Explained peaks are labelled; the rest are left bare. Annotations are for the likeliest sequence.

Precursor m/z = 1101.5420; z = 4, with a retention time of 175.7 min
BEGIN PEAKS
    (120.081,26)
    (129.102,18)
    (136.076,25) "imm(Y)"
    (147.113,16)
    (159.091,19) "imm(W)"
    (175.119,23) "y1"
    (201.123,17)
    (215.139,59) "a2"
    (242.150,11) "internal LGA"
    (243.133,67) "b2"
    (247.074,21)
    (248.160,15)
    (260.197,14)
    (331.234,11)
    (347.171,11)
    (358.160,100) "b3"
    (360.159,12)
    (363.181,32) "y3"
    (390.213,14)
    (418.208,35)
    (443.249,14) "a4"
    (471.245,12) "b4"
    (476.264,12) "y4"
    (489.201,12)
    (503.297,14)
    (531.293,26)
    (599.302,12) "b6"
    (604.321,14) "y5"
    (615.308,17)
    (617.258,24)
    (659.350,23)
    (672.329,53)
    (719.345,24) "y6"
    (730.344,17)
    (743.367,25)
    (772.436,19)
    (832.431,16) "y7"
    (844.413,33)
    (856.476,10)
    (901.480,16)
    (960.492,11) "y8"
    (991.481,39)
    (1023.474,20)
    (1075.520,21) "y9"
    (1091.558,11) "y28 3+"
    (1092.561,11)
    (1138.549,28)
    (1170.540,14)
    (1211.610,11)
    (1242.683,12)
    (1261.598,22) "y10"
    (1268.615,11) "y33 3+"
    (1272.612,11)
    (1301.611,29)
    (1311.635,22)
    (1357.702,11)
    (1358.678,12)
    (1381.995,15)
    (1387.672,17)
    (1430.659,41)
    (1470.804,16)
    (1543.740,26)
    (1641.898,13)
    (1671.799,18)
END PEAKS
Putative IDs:
1. IEDLGAAMEEALILDNKYTEHSTVGLAQQWDQLDQLGMR with an M+1 precursor 85%
2. other 15%
PTMs: none
Molecular formula: C190H301N51O65S2
Backbone bonds with an ion: 14 of 38
Source protein: Spectrin alpha chain, non-erythrocytic 1 (SPTAN1, Q13813)
Observed mass: 4402.139 Da (M+1 peak)
Order taken from the database: I1-E2, G5-A6, A7-A11, L12-Q29, G37-M38

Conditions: Sample: Homo sapiens. The sample: method: strong cation exchange fractionation; extract: strong cation exchange peptide fraction; fraction: SCX fraction X. Protease used: trypsin. Fragmentation: HCD.